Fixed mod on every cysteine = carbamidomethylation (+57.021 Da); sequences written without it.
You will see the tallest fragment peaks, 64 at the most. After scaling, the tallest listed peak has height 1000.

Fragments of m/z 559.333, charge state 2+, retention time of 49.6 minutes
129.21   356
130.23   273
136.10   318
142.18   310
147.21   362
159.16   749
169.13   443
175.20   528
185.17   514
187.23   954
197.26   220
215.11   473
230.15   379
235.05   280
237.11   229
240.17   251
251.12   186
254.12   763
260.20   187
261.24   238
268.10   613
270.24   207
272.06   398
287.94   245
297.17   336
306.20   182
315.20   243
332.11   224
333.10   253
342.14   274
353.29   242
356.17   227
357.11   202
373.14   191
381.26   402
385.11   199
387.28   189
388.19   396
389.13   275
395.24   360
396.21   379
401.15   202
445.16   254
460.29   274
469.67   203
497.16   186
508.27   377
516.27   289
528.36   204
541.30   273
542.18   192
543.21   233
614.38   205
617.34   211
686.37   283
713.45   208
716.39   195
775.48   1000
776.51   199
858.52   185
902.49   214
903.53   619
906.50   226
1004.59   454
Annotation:
y(1)+: 147.21
y(3)+: 395.24
y(4)+: 508.27
y(7)+: 775.48
y(7)++: 388.19
y(9)+: 903.53
y(10)+: 1004.59
b(2)+: 215.11
b(3)+: 272.06
b(3)-H2O+: 254.12
a(2)+: 187.23
a(4)+: 315.20
y(7)+ M+1: 776.51
Top candidate: ITGAPAVIFTK
Estimated probability: 99%
Close rivals: none in contention
Intensity explained: 32%; Cleavages seen: 7 of 10; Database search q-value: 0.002; Protein: Intermembrane lipid transfer protein VPS13B (VPS13B, Q7Z7G8); Location: 1697-1707; Observed mass: 1116.651 Da; Order not fixed by the main ion series: P5-V7, F9-T10

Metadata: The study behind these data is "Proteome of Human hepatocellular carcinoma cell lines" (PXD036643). Derived from Homo sapiens. Sample conditions: run type: fraction series; strain: HCCLM3; material: cultured cells; health: hepatocellular carcinoma; medium: DMEM with 10% fetal bovine serum; extract: whole-cell lysate tryptic peptides, high-pH reversed-phase fractionated; fraction: 6. Proteins were subjected to digestion with trypsin. The fragmentation method was HCD, and the measurements were made on Q Exactive HF. Fragment m/z values are accurate only to about 0.5.